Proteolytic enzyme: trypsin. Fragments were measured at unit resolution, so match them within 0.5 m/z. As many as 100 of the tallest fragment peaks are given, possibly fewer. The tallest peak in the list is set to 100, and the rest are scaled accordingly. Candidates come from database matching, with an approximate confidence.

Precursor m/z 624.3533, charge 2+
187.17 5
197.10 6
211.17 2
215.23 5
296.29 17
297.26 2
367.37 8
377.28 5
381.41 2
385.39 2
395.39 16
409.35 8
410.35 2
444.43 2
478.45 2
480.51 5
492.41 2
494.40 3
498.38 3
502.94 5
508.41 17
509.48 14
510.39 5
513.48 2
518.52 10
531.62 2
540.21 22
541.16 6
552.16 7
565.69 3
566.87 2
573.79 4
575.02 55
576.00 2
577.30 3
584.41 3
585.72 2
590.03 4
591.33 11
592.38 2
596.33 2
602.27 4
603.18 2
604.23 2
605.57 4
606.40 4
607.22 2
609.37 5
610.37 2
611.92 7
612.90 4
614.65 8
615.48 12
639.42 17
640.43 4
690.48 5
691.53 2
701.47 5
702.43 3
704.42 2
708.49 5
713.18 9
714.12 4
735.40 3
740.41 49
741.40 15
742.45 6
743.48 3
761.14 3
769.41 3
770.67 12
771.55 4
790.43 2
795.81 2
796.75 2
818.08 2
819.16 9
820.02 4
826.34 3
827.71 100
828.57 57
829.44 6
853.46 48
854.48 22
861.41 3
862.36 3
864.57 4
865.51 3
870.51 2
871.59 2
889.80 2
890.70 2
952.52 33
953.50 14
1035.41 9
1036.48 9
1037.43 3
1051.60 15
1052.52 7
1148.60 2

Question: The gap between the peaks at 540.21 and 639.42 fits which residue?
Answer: Here the gap is 99.21, a match for valine (V) with its residue mass of 99.07.

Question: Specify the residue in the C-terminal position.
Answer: R, that is, arginine.

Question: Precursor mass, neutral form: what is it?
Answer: Taking the proton mass 1.00728 off the m/z and then multiplying by 2 gives 1246.692 Da.

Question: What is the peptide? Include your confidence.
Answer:
- VPVVITVYSDR: confident

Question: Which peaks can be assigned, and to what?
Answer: b2 (197.10) | b3 (296.29) | a4 (367.37) | b4 (395.39) | b5 (508.41) | y4 (540.21) | y4 13C (541.16) | y10 2+ (575.02) | b6 (609.37) | b6 13C (610.37) | precursor-H2O 2+ (615.48) | y5 (639.42) | y5 13C (640.43) | b7-H2O (690.48) | b7-H2O 13C (691.53) | b7 (708.49) | y6 (740.41) | y6 13C (741.40) | y7 (853.46) | y7 13C (854.48) | b8 (871.59) | y8 (952.52) | y8 13C (953.50) | y9 (1051.60) | y9 13C (1052.52) | y10 (1148.60)

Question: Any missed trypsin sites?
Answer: None.